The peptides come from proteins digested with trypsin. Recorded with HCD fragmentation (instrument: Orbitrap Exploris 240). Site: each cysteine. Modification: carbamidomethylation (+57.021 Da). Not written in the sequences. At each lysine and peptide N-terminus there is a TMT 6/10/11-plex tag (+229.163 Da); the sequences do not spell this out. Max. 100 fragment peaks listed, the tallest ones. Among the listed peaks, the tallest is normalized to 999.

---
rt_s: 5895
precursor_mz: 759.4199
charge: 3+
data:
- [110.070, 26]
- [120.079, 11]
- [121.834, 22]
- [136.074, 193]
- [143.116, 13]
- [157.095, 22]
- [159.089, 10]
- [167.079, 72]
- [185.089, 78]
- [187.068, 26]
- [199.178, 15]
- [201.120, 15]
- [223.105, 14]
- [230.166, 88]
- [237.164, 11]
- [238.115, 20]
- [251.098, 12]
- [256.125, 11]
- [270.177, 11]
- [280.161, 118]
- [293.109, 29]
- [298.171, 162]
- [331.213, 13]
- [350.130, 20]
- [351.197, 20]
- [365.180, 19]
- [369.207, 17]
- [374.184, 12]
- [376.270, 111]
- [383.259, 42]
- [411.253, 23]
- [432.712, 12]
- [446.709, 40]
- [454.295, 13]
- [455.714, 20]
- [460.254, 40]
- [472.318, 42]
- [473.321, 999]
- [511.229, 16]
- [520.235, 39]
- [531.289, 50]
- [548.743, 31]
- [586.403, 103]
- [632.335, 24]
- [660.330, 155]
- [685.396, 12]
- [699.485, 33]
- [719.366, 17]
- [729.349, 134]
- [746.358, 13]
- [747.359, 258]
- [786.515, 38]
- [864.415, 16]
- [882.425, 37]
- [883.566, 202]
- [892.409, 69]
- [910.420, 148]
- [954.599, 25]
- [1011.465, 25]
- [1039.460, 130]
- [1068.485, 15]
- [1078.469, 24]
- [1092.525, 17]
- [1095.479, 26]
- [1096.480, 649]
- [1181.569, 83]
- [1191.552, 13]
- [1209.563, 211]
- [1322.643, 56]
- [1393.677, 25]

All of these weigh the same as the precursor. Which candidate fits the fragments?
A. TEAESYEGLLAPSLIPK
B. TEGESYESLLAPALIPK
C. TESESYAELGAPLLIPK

(A)
The b and y ions that match come to 18 for A, 7 for B and 7 for C.

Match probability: 99%
Peak identities:
| m/z | ion |
|---|---|
| 136.07 | Imm-Y |
| 157.10 | int. PS-28 |
| 167.08 | int. PS-18 |
| 185.09 | int. PS |
| 187.07 | int. EG |
| 201.12 | int. SL |
| 223.11 | int. SY-28 |
| 230.17 | cleaved tag |
| 237.16 | y2^2 |
| 238.12 | int. APS-18 |
| 251.10 | int. SY |
| 256.13 | int. APS |
| 280.16 | int. PSL-18 |
| 293.11 | int. YE |
| 298.17 | int. PSL |
| 331.21 | b1 |
| 350.13 | int. YEG |
| 369.21 | int. LAPS |
| 376.27 | y1 |
| 411.25 | int. PSLI |
| 460.25 | b2 |
| 473.32 | y2 |
| 531.29 | b3 |
| 586.40 | y3 |
| 632.34 | a4 |
| 660.33 | b4 |
| 699.49 | y4 |
| 719.37 | a5 |
| 729.35 | b5-18 |
| 747.36 | b5 |
| 786.52 | y5 |
| 882.43 | a6 |
| 883.57 | y6 |
| 892.41 | b6-18 |
| 910.42 | b6 |
| 954.60 | y7 |
| 1011.47 | a7 |
| 1039.46 | b7 |
| 1068.49 | a8 |
| 1078.47 | b8-18 |
| 1096.48 | b8 |
| 1181.57 | a9 |
| 1191.55 | b9-18 |
| 1209.56 | b9 |
| 1322.64 | b10 |
| 1393.68 | b11 |